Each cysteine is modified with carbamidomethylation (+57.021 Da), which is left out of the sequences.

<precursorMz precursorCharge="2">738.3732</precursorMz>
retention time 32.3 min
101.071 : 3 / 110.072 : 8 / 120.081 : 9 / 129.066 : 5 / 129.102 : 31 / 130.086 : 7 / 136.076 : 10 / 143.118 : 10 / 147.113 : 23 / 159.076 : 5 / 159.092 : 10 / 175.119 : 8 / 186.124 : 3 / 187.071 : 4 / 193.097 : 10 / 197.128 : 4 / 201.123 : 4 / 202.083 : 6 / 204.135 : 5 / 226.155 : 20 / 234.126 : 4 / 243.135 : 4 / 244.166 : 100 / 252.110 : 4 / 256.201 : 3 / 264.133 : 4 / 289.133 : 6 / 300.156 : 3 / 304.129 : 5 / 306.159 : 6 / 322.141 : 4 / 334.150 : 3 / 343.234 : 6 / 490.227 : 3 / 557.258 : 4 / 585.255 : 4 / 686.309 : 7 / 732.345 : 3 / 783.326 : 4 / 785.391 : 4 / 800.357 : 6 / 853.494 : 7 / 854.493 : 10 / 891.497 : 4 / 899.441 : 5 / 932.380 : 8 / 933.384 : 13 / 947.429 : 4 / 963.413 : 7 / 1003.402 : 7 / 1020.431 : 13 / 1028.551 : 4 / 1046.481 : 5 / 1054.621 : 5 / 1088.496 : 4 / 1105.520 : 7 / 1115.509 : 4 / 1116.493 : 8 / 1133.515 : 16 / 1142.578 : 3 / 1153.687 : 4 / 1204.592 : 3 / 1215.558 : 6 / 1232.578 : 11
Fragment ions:
147.113	y1
244.166	y2
343.234	y3
891.497	y8
1028.551	y9
1142.578	y10
334.150	b2
585.255	b4
686.309	b5
800.357	b6
963.413	b7
1020.431	b8
1133.515	b9
1232.578	b10
129.102	y1-H2O
130.086	y1-NH3
226.155	y2-H2O
783.326	b6-NH3
1003.402	b8-NH3
1115.509	b9-H2O
1116.493	b9-NH3
1215.558	b10-NH3
306.159	a2
557.258	a4
1105.520	a9
1204.592	a10
197.128	internal VP
252.110	internal NH
110.072	imm H
120.081	imm F
136.076	imm Y
159.092	imm W
Hits: {"WFNHTNYGLVPK": "firm, 99%"}
Modified residues: none | Chemical formula: C71H98N18O17 | Monoisotopic mass: 1474.7357 Da | Mass error: -2.6 ppm | Matched intensity: 68% | Cleavages seen: 10 of 11 | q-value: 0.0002 | Protein: Dimethylaniline monooxygenase [N-oxide-forming] (FMO1, A0A3Q2H2F7) | Position in protein: 263-274 | Organism: Equus caballus | Order not shown by the fragments: W1-F2

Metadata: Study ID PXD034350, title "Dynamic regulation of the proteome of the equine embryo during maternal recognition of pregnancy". The sample under study is from Equus caballus. Experimental condition: material: embryo (conceptus). Proteins were cut into peptides with trypsin. MS/MS on Q Exactive HF, fragmentation by HCD.